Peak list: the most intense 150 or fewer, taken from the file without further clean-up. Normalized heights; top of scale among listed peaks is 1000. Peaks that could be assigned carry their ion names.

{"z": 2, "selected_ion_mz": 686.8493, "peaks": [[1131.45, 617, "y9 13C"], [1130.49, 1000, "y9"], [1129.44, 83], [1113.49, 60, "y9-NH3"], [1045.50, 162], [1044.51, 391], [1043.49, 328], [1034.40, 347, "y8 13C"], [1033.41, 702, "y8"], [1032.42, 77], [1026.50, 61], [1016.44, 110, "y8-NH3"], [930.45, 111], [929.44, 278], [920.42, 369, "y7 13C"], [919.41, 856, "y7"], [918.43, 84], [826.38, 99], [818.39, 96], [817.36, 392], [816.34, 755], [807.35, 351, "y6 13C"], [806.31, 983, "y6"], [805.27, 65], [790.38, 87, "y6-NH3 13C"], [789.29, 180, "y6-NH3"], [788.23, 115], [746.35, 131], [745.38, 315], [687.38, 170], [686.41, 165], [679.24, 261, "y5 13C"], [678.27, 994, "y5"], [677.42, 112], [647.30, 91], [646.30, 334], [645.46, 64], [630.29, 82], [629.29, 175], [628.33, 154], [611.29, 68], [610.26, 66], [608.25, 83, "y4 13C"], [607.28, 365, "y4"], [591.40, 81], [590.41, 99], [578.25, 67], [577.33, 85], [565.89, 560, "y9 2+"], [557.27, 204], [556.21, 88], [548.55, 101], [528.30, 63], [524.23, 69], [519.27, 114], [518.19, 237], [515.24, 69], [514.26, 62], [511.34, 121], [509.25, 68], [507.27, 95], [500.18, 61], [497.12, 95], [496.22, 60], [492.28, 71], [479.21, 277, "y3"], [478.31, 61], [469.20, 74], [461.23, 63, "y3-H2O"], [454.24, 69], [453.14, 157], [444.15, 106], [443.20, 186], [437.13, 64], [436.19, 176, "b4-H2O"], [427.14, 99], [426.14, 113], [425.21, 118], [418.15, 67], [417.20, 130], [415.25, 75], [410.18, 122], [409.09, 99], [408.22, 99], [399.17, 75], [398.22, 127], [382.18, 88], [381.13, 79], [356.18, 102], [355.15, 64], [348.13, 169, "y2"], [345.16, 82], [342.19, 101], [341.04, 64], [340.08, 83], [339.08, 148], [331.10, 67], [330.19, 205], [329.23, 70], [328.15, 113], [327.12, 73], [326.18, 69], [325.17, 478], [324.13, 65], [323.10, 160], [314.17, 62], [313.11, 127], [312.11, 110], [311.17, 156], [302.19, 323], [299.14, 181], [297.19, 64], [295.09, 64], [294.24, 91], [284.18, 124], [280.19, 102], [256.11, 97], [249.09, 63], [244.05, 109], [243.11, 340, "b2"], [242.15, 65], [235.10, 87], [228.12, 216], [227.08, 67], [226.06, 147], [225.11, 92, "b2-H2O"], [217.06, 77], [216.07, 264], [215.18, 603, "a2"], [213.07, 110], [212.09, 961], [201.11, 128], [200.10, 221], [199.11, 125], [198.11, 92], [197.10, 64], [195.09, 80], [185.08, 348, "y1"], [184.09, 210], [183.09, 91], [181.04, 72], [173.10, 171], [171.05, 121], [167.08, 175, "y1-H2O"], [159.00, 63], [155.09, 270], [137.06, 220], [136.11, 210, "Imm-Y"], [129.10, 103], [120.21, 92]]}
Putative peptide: LEPNLQAQMYR[Label:13C(6)15N(4)]
Certainty: almost certain
Competing matches: none found
Precursor mass error: -0.3 ppm | Organism: Homo sapiens | Neutral mass: 1371.684 Da

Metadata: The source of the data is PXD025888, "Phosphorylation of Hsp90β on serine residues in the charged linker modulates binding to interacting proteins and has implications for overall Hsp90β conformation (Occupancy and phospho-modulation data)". Sample origin: Homo sapiens. The measurements were made on Orbitrap Fusion. Fragment tolerance: 0.5 m/z.